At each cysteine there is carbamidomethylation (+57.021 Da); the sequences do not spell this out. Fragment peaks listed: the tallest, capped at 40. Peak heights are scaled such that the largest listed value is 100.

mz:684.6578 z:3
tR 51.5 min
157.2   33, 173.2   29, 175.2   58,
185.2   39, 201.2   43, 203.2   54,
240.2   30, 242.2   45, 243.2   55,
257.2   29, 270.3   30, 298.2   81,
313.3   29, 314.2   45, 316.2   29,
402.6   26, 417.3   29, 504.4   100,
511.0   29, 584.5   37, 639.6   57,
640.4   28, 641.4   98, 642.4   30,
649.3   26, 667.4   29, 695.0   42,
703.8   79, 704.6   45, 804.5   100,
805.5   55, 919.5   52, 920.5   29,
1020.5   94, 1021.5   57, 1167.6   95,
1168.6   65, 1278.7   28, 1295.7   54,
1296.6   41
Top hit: DSLEALQQFTDYHSNQR, probability 0.99
Modified residues: none; Chemical formula: C87H130N26O32; Calculated monoisotopic mass: 2050.9344 Da; Bond coverage: 11 of 16; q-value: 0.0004; Organism: Trypanosoma brucei; Order taken from the database: D1-S2, E4-Q7, N15-Q16
Peak annotations:
| m/z | ion |
|---|---|
| 157.2 | y1-18 |
| 175.2 | y1 |
| 185.2 | b2-18 |
| 203.2 | b2 |
| 298.2 | b3-18 |
| 316.2 | b3 |
| 402.6 | y6(2+) |
| 417.3 | y3 |
| 504.4 | y4 |
| 511.0 | y8(2+) |
| 584.5 | y9(2+) |
| 641.4 | y5 |
| 642.4 | y5 iso1 |
| 804.5 | y6 |
| 805.5 | y6 iso1 |
| 919.5 | y7 |
| 920.5 | y7 iso1 |
| 1020.5 | y8 |
| 1021.5 | y8 iso1 |
| 1167.6 | y9 |
| 1168.6 | y9 iso1 |
| 1278.7 | y10-17 |
| 1295.7 | y10 |
| 1296.6 | y10 iso1 |

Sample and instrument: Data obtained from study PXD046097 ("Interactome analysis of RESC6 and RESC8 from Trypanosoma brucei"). The sample analysed here came from Trypanosoma brucei. The study asks how the organizer protein RESC14 shapes protein interactions within the RNA editing substrate binding complex in Trypanosoma brucei mitochondria. RESC6 and RESC8 were TurboID-tagged in a RESC14 RNAi background, biotinylated mitochondrial proteins were pulled down with streptavidin, and the parental 29-13 cells served as the negative control. Recorded for this sample: strain: procyclic form 29-13; material: mitochondrial extract; extract: streptavidin pulldown of biotinylated proteins; genotype: parental (no TurboID). Protein digestion was performed with trypsin. Tandem mass spectra were obtained on Orbitrap Fusion Lumos by means of HCD fragmentation. Low-resolution MS/MS; allow 0.5 m/z on fragment masses.